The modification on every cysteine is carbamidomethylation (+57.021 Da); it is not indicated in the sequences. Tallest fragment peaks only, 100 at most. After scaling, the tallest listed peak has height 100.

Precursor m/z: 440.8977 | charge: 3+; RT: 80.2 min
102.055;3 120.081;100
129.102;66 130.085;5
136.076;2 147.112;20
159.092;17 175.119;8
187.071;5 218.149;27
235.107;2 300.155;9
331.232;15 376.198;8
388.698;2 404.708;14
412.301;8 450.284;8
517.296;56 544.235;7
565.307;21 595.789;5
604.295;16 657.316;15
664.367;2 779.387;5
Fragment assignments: y1 (147.112), y2 (218.149), y3 (331.232), y5 (517.296), y6 (664.367), y7 (779.387), y11++ (604.295), b6 (657.316), y1-H2O (129.102), y1-NH3 (130.085), y11-NH3++ (595.789), internal-GE (187.071), internal-GEL (300.155), imm(E) (102.055), imm(F) (120.081)
Interpretation: IKNGEDFGELAK [almost certain]
Calculated monoisotopic mass: 1319.6721 Da
Precursor error: -0.7 ppm
Share of listed intensity explained: 78%
Bond coverage: 7 of 11
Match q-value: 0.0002
Protein match: Chaperone SurA (surA, Q88QT4)
Protein positions: 307-318
Stretches of unproven order: K2-E5, G8-E9

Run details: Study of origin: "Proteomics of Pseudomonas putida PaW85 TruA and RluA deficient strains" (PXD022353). Biological source: Pseudomonas putida KT2440. Sample conditions: strain: PaW85 (KT2440 isogenic); material: whole cells; genotype: wild type; medium: M9 glucose + casamino acids; time: mid-log phase. The proteins had been digested by trypsin. Acquisition was done on LTQ Orbitrap XL.